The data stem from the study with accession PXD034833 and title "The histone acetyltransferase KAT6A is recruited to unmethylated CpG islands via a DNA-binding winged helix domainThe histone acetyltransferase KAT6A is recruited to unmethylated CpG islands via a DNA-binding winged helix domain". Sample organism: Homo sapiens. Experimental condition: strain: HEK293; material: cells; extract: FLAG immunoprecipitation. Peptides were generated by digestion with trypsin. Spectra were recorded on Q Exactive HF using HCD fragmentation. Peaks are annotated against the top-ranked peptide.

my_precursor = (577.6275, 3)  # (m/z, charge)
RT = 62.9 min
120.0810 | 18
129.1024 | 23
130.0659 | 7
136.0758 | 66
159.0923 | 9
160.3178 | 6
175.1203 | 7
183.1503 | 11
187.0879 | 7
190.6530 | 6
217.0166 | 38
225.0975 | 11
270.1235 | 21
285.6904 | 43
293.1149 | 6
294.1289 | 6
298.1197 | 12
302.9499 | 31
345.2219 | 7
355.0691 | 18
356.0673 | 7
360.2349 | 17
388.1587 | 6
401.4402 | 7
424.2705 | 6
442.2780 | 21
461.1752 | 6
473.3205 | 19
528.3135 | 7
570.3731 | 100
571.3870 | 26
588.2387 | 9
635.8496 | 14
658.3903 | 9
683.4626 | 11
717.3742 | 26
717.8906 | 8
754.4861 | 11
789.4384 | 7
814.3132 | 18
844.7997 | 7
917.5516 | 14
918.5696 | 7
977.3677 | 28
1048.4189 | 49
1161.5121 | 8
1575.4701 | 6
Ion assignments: 360.2349: y3 +GRK; 473.3205: y4 +L; 570.3731: y5 +P; 285.6904: y5^2+; 683.4626: y6 +L; 754.4861: y7 +A; 917.5516: y8 +Y; 635.8496: y11^2+ +ESH; 717.3742: y12^2+ +Y; 298.1197: b2 +[Gln->pyro-Glu]-QW; 461.1752: b3 +Y; 814.3132: b6 +ESH; 977.3677: b7 +Y; 1048.4189: b8 +A; 1161.5121: b9 +L; 129.1024: y1-H2O; 270.1235: a2; 225.0975: SH internal; 293.1149: YE internal; 424.2705: PLGR internal; 136.0758: Imm-Y; 159.0923: Imm-W
Top candidate: [Gln->pyro-Glu]-QWYESHYALPLGRK [confident]
Modifications: cyclisation to pyroglutamate on the N-terminus
Molecular formula: C82H115N21O21
Monoisotopic mass: 1729.8576 Da
Mass error: +1.7 ppm
Intensity explained: 64%
Backbone bonds with an ion: 8 of 13
Protein: Small ribosomal subunit protein eS8 (RPS8, P62241)
Protein positions: 111-124
Observed mass: 1729.861 Da
Residues the ladder does not order: Q1-W2, E4-H6, G12-K14